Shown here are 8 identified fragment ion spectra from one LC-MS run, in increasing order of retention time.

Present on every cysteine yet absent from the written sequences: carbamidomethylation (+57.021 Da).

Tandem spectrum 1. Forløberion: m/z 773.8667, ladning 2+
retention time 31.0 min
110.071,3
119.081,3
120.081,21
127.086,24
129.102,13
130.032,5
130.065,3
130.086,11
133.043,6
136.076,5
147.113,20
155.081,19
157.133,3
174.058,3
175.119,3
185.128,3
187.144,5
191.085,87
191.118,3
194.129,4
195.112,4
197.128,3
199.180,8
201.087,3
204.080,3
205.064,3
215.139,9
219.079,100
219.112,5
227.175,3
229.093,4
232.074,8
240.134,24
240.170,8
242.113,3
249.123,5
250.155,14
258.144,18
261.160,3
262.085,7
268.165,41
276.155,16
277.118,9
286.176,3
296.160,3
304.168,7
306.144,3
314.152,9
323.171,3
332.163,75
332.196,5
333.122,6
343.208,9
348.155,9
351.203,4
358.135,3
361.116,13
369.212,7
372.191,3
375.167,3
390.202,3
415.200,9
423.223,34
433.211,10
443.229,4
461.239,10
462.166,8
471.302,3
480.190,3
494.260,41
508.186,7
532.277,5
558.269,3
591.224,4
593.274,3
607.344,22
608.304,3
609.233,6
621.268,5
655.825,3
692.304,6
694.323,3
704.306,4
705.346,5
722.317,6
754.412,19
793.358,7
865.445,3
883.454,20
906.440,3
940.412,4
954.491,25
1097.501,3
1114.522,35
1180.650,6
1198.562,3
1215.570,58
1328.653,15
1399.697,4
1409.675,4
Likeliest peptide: M[Oxidation]ALTCAEFLAFEK (prob. 0.99)
Peak annotations: 147.113 = y1; 276.155 = y2; 423.223 = y3; 494.260 = y4; 607.344 = y5; 754.412 = y6; 883.454 = y7; 954.491 = y8; 1114.522 = y9; 1215.570 = y10; 1328.653 = y11; 1399.697 = y12; 219.079 = b2; 332.163 = b3; 433.211 = b4; 129.102 = y1-H2O; 130.086 = y1-NH3; 258.144 = y2-H2O; 865.445 = y7-H2O; 1097.501 = y9-NH3; 655.825 = y11-H2O 2+; 155.081 = b2-CH4SO; 268.165 = b3-CH4SO; 314.152 = b3-H2O; 369.212 = b4-CH4SO; 415.200 = b4-H2O; 191.085 = a2; 304.168 = a3; 157.133 = int. AL-CO; 185.128 = int. AL; 187.144 = int. LT-CO; 191.118 = int. AF-CO; 197.128 = int. LT-H2O; 201.087 = int. AE; 204.080 = int. CA-CO; 215.139 = int. LT; 219.112 = int. AF; 232.074 = int. CA; 249.123 = int. EF-CO; 261.160 = int. FL; 262.085 = int. TC; 277.118 = int. EF; 286.176 = int. ALT; 332.196 = int. FLA; 333.122 = int. TCA; 348.155 = int. AEF; 361.116 = int. CAE; 372.191 = int. EFL-H2O; 375.167 = int. LTC; 390.202 = int. EFL; 461.239 = int. AEFL; 462.166 = int. TCAE; 508.186 = int. CAEF; 120.081 = immonium F; 133.043 = immonium C(cam)

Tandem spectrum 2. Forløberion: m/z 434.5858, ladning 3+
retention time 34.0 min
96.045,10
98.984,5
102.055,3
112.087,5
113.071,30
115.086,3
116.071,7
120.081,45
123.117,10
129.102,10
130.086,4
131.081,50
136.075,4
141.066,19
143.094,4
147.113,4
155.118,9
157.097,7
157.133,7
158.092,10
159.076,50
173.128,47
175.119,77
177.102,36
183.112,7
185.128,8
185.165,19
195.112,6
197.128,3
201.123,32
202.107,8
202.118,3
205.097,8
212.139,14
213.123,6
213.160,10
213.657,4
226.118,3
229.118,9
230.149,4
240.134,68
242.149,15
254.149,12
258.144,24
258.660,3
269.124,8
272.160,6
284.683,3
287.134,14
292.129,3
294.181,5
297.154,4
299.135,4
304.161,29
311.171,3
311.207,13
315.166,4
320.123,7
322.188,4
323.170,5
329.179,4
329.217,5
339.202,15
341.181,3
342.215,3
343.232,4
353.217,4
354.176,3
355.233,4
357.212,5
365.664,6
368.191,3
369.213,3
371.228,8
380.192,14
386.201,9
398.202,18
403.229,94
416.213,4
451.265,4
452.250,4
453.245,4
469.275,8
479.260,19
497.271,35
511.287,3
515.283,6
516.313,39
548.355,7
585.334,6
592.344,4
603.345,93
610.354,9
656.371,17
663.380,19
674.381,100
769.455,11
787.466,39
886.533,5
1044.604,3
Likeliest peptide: GTVGTVIASLVER (prob. 0.99)
Peak annotations: 175.119 = y1; 304.161 = y2; 403.229 = y3; 202.118 = y3 2+; 516.313 = y4; 258.660 = y4 2+; 603.345 = y5; 674.381 = y6; 787.466 = y7; 886.533 = y8; 1044.604 = y10; 159.076 = b2; 258.144 = b3; 315.166 = b4; 416.213 = b5; 515.283 = b6; 158.092 = y1-NH3; 287.134 = y2-NH3; 386.201 = y3-NH3; 585.334 = y5-H2O; 656.371 = y6-H2O; 329.179 = y6-NH3 2+; 769.455 = y7-H2O; 141.066 = b2-H2O; 240.134 = b3-H2O; 297.154 = b4-H2O; 398.202 = b5-H2O; 497.271 = b6-H2O; 610.354 = b7-H2O; 131.081 = a2; 230.149 = a3; 129.102 = int. VG-CO; 157.097 = int. VG; 157.133 = int. IA-CO; 173.128 = int. TV-CO; 183.112 = int. TV-H2O; 185.128 = int. IA; 185.165 = int. VI-CO; 201.123 = int. TV; 213.160 = int. VI; 229.118 = int. VE; 254.149 = int. IAS-H2O; 272.160 = int. IAS; 357.212 = int. VGTV; 371.228 = int. GTVI; 102.055 = immonium E; 112.087 = immonium R-NH3

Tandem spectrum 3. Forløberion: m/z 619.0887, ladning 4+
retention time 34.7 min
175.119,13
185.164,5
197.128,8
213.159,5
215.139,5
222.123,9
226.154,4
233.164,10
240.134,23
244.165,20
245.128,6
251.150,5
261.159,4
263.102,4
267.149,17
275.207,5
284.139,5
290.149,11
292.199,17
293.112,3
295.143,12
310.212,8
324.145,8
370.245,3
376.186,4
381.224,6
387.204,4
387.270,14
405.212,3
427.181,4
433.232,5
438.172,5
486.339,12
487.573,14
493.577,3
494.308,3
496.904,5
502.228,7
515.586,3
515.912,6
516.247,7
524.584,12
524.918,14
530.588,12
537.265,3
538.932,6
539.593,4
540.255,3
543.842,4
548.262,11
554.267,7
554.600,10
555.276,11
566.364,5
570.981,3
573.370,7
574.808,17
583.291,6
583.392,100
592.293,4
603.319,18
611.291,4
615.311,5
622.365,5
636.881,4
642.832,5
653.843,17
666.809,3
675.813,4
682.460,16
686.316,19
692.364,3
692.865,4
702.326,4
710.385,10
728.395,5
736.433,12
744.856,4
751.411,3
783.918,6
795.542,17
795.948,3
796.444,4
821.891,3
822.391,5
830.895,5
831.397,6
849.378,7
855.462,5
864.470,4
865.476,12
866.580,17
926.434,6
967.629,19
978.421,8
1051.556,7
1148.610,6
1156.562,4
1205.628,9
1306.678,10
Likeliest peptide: EKFDILHANDWHTALVPVLVR (prob. 0.99)
Peak annotations: 175.119 = y1; 387.270 = y3; 486.339 = y4; 583.392 = y5; 292.199 = y5 2+; 682.460 = y6; 795.542 = y7; 866.580 = y8; 967.629 = y9; 864.470 = y15 2+; 405.212 = b3; 592.293 = b10 2+; 370.245 = y3-NH3; 566.364 = y5-NH3; 543.842 = y10-H2O 2+; 636.881 = y11-H2O 2+; 751.411 = y13-H2O 2+; 855.462 = y15-H2O 2+; 240.134 = b2-H2O; 387.204 = b3-H2O; 502.228 = b4-H2O; 615.311 = b5-H2O; 728.395 = b6-H2O; 433.232 = b7-H2O 2+; 744.856 = b12-H2O 2+; 830.895 = b14-H2O 2+; 310.212 = int. LVP; 376.186 = int. FDI; 438.172 = int. HAND; 831.397 = b14-H2O 2+ iso1

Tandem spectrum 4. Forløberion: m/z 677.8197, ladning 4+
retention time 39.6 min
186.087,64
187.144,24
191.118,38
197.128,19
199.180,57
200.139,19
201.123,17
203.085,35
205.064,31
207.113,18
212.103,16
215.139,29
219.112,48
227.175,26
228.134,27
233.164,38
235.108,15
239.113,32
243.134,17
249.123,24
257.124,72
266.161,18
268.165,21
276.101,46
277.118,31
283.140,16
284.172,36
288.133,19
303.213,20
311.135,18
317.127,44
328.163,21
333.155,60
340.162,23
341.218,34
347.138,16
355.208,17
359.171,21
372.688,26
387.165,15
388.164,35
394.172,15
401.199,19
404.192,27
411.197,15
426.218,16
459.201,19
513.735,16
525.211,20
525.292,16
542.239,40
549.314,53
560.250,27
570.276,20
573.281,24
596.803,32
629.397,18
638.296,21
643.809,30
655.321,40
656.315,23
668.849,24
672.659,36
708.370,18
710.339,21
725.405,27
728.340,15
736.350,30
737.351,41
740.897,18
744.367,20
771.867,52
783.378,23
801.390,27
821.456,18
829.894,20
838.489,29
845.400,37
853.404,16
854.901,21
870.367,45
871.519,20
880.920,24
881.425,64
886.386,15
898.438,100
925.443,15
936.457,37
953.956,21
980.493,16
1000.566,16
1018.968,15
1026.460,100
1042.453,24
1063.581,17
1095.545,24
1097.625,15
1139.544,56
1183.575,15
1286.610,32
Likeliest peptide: MANAATIAGM[Oxidation]AFANAFLGVCHSMAHK (prob. 0.99)
Peak annotations: 284.172 = y2; 355.208 = y3; 573.281 = y5; 710.339 = y6; 870.367 = y7; 1026.460 = y9; 513.735 = y9 2+; 1139.544 = y10; 570.276 = y10 2+; 1286.610 = y11; 643.809 = y11 2+; 736.350 = y13 2+; 771.867 = y14 2+; 845.400 = y15 2+; 880.920 = y16 2+; 203.085 = b2; 317.127 = b3; 388.164 = b4; 459.201 = b5; 560.250 = b6; 744.367 = b8; 801.390 = b9; 266.161 = y2-H2O; 542.239 = b6-H2O; 655.321 = b7-H2O; 783.378 = b9-H2O; 257.124 = int. ANA; 276.101 = int. AGM[Oxidation]; 328.163 = int. ANAA; 333.155 = int. FAN; 347.138 = int. AGM[Oxidation]A; 404.192 = int. AFAN

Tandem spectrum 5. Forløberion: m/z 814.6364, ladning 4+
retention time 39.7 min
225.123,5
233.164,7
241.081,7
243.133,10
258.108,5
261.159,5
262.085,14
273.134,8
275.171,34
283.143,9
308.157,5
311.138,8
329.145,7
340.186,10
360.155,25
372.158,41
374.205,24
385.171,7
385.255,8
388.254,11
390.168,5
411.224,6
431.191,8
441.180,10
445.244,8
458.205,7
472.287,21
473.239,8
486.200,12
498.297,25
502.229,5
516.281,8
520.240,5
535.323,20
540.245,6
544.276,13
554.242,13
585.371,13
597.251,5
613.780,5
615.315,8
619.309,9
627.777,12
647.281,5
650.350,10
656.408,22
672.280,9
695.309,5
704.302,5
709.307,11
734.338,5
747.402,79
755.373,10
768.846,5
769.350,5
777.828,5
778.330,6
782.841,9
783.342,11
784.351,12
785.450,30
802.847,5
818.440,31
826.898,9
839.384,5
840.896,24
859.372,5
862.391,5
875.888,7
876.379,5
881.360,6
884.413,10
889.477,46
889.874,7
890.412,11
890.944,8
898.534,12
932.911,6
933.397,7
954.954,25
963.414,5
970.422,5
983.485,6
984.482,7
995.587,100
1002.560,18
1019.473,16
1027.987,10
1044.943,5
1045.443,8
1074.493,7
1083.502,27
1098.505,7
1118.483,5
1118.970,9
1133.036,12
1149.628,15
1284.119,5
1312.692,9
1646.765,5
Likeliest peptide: EIM[Oxidation]NWGSYMHSHGLHFYFLAAPDFIAGK (prob. 0.90)
Peak annotations: 275.171 = y3; 388.254 = y4; 535.323 = y5; 650.350 = y6; 747.402 = y7; 374.205 = y7 2+; 818.440 = y8; 889.477 = y9; 445.244 = y9 2+; 1002.560 = y10; 1149.628 = y11; 1312.692 = y12; 243.133 = b2; 390.168 = b3; 225.123 = b2-H2O; 372.158 = b3-H2O; 486.200 = b4-H2O; 672.280 = b5-H2O; 889.874 = b15-H2O 2+; 963.414 = b16-H2O 2+; 1044.943 = b17-H2O 2+; 1045.443 = b17-NH3 2+; 1118.483 = b18-H2O 2+; 1118.970 = b18-NH3 2+; 360.155 = int. PDF; 431.191 = int. APDF; 458.205 = int. FYF; 473.239 = int. PDFI; 544.276 = int. PDFIA

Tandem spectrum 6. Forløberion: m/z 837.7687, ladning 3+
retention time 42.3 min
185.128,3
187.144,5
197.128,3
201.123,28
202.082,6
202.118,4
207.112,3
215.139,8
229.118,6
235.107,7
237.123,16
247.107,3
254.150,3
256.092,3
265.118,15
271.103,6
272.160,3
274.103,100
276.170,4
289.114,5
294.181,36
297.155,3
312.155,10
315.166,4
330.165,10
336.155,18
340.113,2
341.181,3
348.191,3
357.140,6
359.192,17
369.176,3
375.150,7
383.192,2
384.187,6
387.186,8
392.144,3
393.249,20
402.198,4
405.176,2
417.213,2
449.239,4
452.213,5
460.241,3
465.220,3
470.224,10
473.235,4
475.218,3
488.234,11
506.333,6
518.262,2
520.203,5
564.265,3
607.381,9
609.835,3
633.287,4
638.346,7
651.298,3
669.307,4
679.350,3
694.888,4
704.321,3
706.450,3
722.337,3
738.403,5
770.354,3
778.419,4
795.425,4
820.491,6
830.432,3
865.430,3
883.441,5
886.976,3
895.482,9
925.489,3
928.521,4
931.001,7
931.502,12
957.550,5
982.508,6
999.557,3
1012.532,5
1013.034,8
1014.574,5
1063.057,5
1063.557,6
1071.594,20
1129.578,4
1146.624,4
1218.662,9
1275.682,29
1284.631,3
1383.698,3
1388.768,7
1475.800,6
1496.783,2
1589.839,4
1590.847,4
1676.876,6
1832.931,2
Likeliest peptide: SADITYALSNSLGFGGHNVTIVFK (prob. 0.99)
Peak annotations: 294.181 = y2; 393.249 = y3; 197.128 = y3 2+; 506.333 = y4; 607.381 = y5; 706.450 = y6; 820.491 = y7; 957.550 = y8; 1014.574 = y9; 1071.594 = y10; 1218.662 = y11; 609.835 = y11 2+; 1275.682 = y12; 638.346 = y12 2+; 1388.768 = y13; 694.888 = y13 2+; 1475.800 = y14; 738.403 = y14 2+; 1589.839 = y15; 795.425 = y15 2+; 1676.876 = y16; 895.482 = y17 2+; 931.001 = y18 2+; 1012.532 = y19 2+; 1063.057 = y20 2+; 274.103 = b3; 387.186 = b4; 488.234 = b5; 651.298 = b6; 722.337 = b7; 276.170 = y2-H2O; 830.432 = y16-NH3 2+; 886.976 = y17-NH3 2+; 256.092 = b3-H2O; 369.176 = b4-H2O; 470.224 = b5-H2O; 633.287 = b6-H2O; 704.321 = b7-H2O; 359.192 = a4; 460.241 = a5; 185.128 = int. AL; 187.144 = int. IT-CO; 201.123 = int. LS; 202.082 = int. SN; 207.112 = int. YA-CO; 215.139 = int. IT; 229.118 = int. DI; 235.107 = int. YA; 237.123 = int. TY-CO; 247.107 = int. TY-H2O; 254.150 = int. ALS-H2O; 265.118 = int. TY; 271.103 = int. SNS-H2O; 272.160 = int. ALS; 289.114 = int. SNS; 297.155 = int. LSN-H2O; 312.155 = int. DIT-H2O; 315.166 = int. LSN; 330.165 = int. DIT; 336.155 = int. TYA; 348.191 = int. YAL; 402.198 = int. LSNS; 449.239 = int. ITYA; 931.502 = y18 2+ iso1; 1013.034 = y19 2+ iso1; 1063.557 = y20 2+ iso1; 1590.847 = y15 iso1

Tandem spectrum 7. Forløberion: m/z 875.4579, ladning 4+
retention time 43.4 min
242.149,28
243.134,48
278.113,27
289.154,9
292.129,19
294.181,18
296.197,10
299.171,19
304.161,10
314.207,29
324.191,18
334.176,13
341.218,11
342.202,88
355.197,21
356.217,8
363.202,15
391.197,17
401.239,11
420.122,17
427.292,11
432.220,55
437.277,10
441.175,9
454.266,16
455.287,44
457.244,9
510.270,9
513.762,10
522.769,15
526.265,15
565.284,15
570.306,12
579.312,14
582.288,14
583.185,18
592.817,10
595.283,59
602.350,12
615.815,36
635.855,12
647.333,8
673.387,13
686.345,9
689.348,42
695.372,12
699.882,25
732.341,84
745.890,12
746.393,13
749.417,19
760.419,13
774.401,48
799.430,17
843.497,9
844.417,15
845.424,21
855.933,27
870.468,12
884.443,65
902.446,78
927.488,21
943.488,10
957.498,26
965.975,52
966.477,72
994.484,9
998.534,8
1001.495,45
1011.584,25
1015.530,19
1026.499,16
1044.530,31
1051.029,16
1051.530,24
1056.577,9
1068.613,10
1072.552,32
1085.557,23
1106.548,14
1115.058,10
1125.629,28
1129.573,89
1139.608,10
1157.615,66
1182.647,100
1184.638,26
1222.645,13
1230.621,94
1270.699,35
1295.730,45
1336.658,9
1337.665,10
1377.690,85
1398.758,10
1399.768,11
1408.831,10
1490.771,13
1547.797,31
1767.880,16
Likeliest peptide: TLVSAGADKNSLIQVAYGYGLFTGGLGIHYGAER (prob. 0.99)
Peak annotations: 304.161 = y2; 432.220 = y4; 595.283 = y5; 732.341 = y6; 845.424 = y7; 902.446 = y8; 1015.530 = y9; 1072.552 = y10; 1129.573 = y11; 1230.621 = y12; 615.815 = y12 2+; 1377.690 = y13; 689.348 = y13 2+; 1490.771 = y14; 745.890 = y14 2+; 1547.797 = y15; 774.401 = y15 2+; 855.933 = y16 2+; 1767.880 = y17; 884.443 = y17 2+; 965.975 = y18 2+; 1001.495 = y19 2+; 1051.029 = y20 2+; 1115.058 = y21 2+; 314.207 = b3; 401.239 = b4; 957.498 = b10; 1044.530 = b11; 522.769 = b11 2+; 1157.615 = b12; 579.312 = b12 2+; 1270.699 = b13; 635.855 = b13 2+; 1398.758 = b14; 699.882 = b14 2+; 749.417 = b15 2+; 1106.548 = y21-NH3 2+; 296.197 = b3-H2O; 454.266 = b5-H2O; 513.762 = b11-H2O 2+; 1139.608 = b12-H2O; 570.306 = b12-H2O 2+; 242.149 = int. IQ; 278.113 = int. GYG; 292.129 = int. AYG; 299.171 = int. QVA; 334.176 = int. VAY; 341.218 = int. IQV; 391.197 = int. VAYG; 441.175 = int. YGYG; 746.393 = y14 2+ iso1; 966.477 = y18 2+ iso1; 1051.530 = y20 2+ iso1; 1399.768 = b14 iso1
Probable co-eluting peptide: ELVIIGGGPAGLAAAIEAK (2+), giving 243.134 = b2; 342.202 = b3; 455.287 = b4; 602.350 = y6; 673.387 = y7; 843.497 = y9; 1011.584 = y11; 1125.629 = y13; 1182.647 = y14; 1295.730 = y15

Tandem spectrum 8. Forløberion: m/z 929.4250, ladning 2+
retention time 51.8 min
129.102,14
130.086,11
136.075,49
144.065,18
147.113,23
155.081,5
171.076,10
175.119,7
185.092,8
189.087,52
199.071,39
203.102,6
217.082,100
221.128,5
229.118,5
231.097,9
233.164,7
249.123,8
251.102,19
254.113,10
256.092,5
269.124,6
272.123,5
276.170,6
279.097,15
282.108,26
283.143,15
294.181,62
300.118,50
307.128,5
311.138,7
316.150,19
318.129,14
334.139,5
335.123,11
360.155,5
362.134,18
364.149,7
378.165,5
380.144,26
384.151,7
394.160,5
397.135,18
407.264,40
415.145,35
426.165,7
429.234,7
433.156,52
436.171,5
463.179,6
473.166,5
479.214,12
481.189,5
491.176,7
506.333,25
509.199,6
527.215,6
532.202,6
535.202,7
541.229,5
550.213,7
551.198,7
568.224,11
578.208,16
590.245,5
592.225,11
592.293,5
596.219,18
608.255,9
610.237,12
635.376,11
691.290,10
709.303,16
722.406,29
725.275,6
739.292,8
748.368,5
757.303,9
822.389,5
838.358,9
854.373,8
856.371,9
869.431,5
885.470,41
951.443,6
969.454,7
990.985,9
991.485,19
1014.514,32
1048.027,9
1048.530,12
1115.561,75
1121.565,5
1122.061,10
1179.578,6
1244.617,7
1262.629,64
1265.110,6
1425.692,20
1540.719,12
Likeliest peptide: DTTDYFTEYSEVIFK (prob. 0.99)
Peak annotations: 147.113 = y1; 294.181 = y2; 407.264 = y3; 506.333 = y4; 635.376 = y5; 722.406 = y6; 885.470 = y7; 1014.514 = y8; 1115.561 = y9; 1262.629 = y10; 1425.692 = y11; 1540.719 = y12; 217.082 = b2; 318.129 = b3; 433.156 = b4; 596.219 = b5; 129.102 = y1-H2O; 130.086 = y1-NH3; 276.170 = y2-H2O; 1244.617 = y10-H2O; 199.071 = b2-H2O; 300.118 = b3-H2O; 415.145 = b4-H2O; 578.208 = b5-H2O; 725.275 = b6-H2O; 189.087 = a2; 568.224 = a5; 185.092 = int. TT-H2O; 203.102 = int. TT; 221.128 = int. FT-CO; 229.118 = int. EV; 231.097 = int. TE; 249.123 = int. FT; 251.102 = int. YS; 279.097 = int. DY; 283.143 = int. YF-CO; 311.138 = int. YF; 316.150 = int. SEV; 360.155 = int. FTE-H2O; 362.134 = int. TDY-H2O; 378.165 = int. FTE; 380.144 = int. TDY; 394.160 = int. TEY; 426.165 = int. DYF; 429.234 = int. SEVI; 479.214 = int. YSEV; 481.189 = int. TTDY; 527.215 = int. TDYF; 541.229 = int. YFTE; 136.075 = immonium Y

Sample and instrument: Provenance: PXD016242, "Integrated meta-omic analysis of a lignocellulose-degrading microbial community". The sample: organism: SEM1b microbial consortium (Ruminiclostridium thermocellum, Coprothermobacter proteolyticus, Methanothermobacter thermautotrophicus and others); material: cells from culture; medium: spruce cellulose medium; time: 18 h. The digestion used trypsin. The mass spectrometer used was Q Exactive, with HCD as the fragmentation method.